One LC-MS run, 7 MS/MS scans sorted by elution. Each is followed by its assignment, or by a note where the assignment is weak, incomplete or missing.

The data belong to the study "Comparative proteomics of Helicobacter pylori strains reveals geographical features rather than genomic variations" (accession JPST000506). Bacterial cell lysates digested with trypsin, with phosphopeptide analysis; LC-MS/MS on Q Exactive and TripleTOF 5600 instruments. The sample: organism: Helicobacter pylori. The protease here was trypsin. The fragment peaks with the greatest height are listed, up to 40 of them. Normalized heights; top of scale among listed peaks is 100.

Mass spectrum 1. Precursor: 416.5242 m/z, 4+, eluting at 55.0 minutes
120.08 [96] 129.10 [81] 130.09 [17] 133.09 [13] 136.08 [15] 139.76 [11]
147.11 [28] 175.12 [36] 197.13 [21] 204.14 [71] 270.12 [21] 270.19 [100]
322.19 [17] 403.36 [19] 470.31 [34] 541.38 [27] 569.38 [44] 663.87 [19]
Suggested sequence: LRVTVVAARPGLIIGK 90%
From protein: Small ribosomal subunit protein uS3 (rpsC, P56010)
Taxon: Helicobacter pylori
Peak identities: 129.10 is y1-H2O, 130.09 is y1-NH3, 147.11 is y1, 204.14 is y2, 270.19 is b2, 470.31 is b4, 541.38 is a5, 569.38 is b5

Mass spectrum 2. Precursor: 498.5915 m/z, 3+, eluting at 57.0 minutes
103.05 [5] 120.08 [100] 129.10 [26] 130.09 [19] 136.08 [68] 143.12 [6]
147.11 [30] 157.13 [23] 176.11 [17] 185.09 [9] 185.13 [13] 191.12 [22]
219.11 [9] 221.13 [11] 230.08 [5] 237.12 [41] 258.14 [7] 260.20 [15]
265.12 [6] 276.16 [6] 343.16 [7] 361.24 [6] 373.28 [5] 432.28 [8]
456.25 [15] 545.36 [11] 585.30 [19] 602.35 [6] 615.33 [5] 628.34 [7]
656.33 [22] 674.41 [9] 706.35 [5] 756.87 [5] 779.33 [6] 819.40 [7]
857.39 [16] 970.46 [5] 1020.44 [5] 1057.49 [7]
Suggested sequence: no confident match

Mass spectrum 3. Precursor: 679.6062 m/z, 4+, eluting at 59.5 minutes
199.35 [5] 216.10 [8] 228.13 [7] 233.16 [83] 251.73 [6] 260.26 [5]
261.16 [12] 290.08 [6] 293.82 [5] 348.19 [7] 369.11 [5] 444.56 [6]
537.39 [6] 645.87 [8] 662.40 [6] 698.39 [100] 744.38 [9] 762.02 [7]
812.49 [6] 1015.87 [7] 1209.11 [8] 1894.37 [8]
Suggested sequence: no reliable match

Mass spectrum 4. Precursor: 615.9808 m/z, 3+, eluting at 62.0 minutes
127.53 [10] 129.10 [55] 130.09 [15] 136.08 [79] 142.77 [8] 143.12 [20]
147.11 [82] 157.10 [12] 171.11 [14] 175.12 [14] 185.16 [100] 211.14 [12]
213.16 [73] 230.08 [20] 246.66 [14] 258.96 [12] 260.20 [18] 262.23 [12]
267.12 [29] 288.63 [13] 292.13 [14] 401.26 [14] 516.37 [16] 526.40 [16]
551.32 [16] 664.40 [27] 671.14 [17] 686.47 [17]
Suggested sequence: no reliable match

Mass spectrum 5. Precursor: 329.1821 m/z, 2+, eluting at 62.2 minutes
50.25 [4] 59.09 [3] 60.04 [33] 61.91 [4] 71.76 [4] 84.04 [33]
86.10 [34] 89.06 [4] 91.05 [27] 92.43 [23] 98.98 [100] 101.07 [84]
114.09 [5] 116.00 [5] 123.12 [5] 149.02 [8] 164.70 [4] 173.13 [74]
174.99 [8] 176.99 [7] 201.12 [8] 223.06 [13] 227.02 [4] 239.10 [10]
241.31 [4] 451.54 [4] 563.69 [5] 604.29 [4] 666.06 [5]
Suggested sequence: AEAAAPK 60%
Peak identities: 84.04 is Imm-E-H2O

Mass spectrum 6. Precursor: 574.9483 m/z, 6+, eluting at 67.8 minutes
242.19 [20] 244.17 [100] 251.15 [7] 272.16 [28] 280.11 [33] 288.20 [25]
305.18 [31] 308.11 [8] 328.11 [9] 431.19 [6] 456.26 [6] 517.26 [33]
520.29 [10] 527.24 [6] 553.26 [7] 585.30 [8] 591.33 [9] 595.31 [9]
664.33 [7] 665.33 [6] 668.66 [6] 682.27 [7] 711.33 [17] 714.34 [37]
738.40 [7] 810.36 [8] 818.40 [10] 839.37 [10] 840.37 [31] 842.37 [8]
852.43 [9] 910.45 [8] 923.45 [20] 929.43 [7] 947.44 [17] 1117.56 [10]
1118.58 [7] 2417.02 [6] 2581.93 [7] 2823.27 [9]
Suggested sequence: unknown

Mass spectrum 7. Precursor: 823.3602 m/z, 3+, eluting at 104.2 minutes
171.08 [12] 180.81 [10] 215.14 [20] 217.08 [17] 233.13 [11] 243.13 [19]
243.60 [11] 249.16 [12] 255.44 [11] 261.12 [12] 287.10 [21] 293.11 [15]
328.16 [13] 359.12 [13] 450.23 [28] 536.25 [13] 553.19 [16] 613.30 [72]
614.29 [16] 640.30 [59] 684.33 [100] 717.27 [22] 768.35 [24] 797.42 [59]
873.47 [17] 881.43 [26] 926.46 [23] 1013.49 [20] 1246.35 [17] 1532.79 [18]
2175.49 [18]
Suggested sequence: QDDQTEPTFYETSELAYSSTR 90%
Peak identities: 215.14 is internal-EL-CO, 217.08 is internal-SE, 243.13 is internal-EL, 293.11 is internal-YE, 359.12 is b3, 450.23 is y4, 613.30 is y5, 614.29 is y5 isotope, 684.33 is y6, 717.27 is b6, 768.35 is y13-H2O++, 797.42 is y7, 926.46 is y8, 1013.49 is y9